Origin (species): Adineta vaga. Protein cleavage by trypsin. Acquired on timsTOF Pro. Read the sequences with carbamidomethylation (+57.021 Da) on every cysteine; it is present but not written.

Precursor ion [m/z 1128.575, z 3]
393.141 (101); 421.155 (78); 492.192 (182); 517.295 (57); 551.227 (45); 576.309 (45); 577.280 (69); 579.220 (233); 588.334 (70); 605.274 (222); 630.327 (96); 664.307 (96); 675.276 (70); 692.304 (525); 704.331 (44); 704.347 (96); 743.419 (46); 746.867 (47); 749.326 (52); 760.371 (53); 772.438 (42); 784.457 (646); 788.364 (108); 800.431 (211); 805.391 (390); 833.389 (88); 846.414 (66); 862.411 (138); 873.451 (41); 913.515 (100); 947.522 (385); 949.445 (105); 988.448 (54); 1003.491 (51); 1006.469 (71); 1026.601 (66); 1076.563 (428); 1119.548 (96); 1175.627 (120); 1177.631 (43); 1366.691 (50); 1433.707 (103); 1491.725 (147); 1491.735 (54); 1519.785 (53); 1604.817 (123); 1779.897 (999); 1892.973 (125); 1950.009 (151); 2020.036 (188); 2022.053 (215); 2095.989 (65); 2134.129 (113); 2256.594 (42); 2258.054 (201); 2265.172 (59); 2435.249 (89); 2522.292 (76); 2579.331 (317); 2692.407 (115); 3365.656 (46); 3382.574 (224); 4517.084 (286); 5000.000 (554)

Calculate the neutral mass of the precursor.
A neutral mass of 3382.703 Da follows from (m/z − 1.00728) × 3.

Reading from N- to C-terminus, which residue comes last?
K (lysine).

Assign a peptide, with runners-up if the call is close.
1. DNYWLIGSGLMLAGIPYCALVEYPVAEQLK	very high

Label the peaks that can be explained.
517.295	y4
588.334	y5
784.457	y7
947.522	y8
1076.563	y9
1175.627	y10
1519.785	y13
1779.897	y15
1892.973	y16
1950.009	y17
2134.129	y19
2265.172	y20
2435.249	y22
2522.292	y23
2579.331	y24
2692.407	y25
393.141	b3
579.220	b4
692.304	b5
805.391	b6
862.411	b7
949.445	b8
1006.469	b9
1119.548	b10
1491.735	b14
1604.817	b15
2095.989	b19
675.276	b5-NH3
788.364	b6-NH3
988.448	b9-H2O
551.227	a4
664.307	a5
421.155	int. PYC
492.192	int. PYCA
577.280	int. NYWL
605.274	int. PYCAL
704.347	int. PYCALV